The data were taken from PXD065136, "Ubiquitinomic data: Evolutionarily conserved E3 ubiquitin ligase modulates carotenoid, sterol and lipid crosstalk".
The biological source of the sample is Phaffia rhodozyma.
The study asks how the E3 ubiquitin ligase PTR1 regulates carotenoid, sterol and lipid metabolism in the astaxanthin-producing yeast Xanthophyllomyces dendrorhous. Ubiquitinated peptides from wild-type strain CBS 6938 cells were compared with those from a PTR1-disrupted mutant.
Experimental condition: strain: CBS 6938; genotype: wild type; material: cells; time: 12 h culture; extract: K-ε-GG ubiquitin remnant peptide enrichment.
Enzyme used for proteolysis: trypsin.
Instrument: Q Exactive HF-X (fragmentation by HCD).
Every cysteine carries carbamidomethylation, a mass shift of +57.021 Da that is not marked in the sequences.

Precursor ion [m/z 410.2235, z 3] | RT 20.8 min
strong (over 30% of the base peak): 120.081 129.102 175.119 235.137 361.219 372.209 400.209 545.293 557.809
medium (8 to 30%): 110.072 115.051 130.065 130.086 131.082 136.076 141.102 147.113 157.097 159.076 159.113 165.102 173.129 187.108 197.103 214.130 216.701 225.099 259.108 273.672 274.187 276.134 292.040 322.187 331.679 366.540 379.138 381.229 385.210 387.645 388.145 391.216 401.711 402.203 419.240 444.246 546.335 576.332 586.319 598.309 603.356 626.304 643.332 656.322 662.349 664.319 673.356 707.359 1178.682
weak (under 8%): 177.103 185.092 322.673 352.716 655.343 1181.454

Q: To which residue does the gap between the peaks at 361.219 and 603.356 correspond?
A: Here the gap is 242.137, a match for lysine (K) with a diglycine remnant of ubiquitin with its residue mass of 242.138.

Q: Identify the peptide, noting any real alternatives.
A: GRWPEK[+114.0429]SVR
Probability: 99%
Other candidates: n/a

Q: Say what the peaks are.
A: 175.12 is y1+ +R; 274.19 is y2+ +V; 361.22 is y3+ +S; 603.36 is y4+ +K[+114.0429]; 586.32 is y8++; 391.22 is y8+++; 214.13 is b2+ +GR; 400.21 is b3+ +W; 626.30 is b5+ +PE; 197.10 is b2-NH3+; 598.31 is a5+; 655.34 is int(PEK[+114.0429]SV)